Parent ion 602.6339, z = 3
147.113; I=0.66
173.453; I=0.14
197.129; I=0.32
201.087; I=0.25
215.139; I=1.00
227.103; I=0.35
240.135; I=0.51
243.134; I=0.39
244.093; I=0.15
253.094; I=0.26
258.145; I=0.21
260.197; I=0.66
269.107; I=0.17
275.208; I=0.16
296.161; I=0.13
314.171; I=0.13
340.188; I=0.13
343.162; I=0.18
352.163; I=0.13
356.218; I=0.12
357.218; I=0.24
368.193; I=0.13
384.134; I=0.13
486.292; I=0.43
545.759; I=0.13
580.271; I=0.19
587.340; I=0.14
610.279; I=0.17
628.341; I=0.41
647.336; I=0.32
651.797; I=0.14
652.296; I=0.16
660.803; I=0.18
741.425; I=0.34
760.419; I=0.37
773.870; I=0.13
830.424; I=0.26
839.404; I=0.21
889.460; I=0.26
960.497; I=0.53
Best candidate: KMHDVVEHNETPELK
Match probability: 0.99
Modified residues: none
Elemental formula: C77H124N22O26S
Error: +1.2 ppm
Species: Fusobacterium nucleatum
Neutral mass: 1804.880 Da
Peaks accounted for: 147.113 -> y1, 260.197 -> y2, 486.292 -> y4, 830.424 -> y7, 839.404 -> b7, 660.803 -> b11^2, 610.279 -> b10^2, 652.296 -> b11-NH3^2, 651.797 -> b11-H2O^2, 587.340 -> y5, 352.163 -> int(HDV), 384.134 -> int(MHD), 340.188 -> int(PEL), 314.171 -> int(DVV), 545.759 -> b9^2

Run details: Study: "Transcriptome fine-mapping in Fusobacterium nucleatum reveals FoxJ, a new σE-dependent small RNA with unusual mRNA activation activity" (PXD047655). Species of origin: Fusobacterium nucleatum subsp. nucleatum ATCC 23726. Sample details: strain: ATCC 23726; material: cells; genome: NZ_CP028109.1. Proteins were digested with trypsin. Setup: Orbitrap Fusion, HCD.